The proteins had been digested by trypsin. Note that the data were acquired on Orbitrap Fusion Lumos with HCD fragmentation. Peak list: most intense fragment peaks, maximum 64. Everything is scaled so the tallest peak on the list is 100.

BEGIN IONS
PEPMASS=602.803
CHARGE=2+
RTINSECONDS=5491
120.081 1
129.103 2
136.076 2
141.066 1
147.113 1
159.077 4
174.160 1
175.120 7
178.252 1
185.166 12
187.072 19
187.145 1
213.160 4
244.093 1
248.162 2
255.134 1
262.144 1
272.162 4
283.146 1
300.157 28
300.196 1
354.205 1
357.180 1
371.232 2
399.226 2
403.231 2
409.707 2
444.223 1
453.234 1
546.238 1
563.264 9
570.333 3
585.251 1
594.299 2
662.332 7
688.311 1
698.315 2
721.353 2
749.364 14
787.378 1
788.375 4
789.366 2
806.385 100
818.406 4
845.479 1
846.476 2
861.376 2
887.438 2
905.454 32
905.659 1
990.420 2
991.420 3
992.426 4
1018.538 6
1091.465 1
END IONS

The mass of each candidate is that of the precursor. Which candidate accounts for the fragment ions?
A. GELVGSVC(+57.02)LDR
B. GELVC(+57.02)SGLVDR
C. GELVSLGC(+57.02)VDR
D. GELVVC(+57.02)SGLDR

Selected: A, GELVGSVC(+57.02)LDR. Matched b and y ions by option: 12 for A, 8 for B, 8 for C and 9 for D.

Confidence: near certain
Ions assigned: 159.077 = a2 | 175.120 = y1 | 185.166 = internal LV-CO | 187.072 = b2 | 213.160 = internal LV | 272.162 = a3 | 300.157 = b3 | 371.232 = a4 | 399.226 = b4 | 403.231 = y3 | 444.223 = y8-H2O++ | 453.234 = y8++ | 546.238 = y4-NH3 | 563.264 = y4 | 662.332 = y5 | 749.364 = y6 | 788.375 = y7-H2O | 789.366 = y7-NH3 | 806.385 = y7 | 887.438 = y8-H2O | 905.454 = y8 | 1018.538 = y9